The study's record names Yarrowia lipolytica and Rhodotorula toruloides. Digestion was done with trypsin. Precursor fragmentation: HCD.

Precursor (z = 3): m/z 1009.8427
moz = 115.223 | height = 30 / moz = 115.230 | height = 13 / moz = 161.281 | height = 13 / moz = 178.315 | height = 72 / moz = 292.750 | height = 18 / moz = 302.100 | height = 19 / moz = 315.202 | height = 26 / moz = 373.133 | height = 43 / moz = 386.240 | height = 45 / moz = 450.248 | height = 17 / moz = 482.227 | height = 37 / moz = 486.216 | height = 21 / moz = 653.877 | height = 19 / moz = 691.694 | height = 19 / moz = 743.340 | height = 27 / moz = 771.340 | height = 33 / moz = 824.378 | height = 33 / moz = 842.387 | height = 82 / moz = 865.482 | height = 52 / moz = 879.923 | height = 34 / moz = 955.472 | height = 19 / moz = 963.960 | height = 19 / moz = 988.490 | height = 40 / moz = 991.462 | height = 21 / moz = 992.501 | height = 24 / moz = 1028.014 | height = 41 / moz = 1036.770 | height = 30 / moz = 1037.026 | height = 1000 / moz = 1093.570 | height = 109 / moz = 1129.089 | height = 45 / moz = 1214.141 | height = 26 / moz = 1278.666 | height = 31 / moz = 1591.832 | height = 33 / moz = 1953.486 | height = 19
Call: DDAAVEGLALPPSEAPSPTSEKPPAVDAPAK
Certainty: strong
Formula: C132H211N33O48; Theoretical neutral mass: 3026.5084 Da; Precursor mass error: -0.7 ppm; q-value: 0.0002; Taxon: Rhodotorula toruloides; Measured neutral mass: 3026.506 Da; Residues whose order the peaks leave open: D1-A3, G7-L8, P11-A15, P16-K22, P23-D27, P29-K31
Marked peaks: y3 (315.202) | y4 (386.240) | y9 (865.482) | y16 (1591.832) | y21^2+ (1037.026) | y22^2+ (1093.570) | y23^2+ (1129.089) | y25^2+ (1214.141) | y26^2+ (1278.666) | b3 (302.100) | b4 (373.133) | b9 (842.387) | b10 (955.472) | y21-18^2+ (1028.014) | b9-18 (824.378) | int. PPSEA (482.227)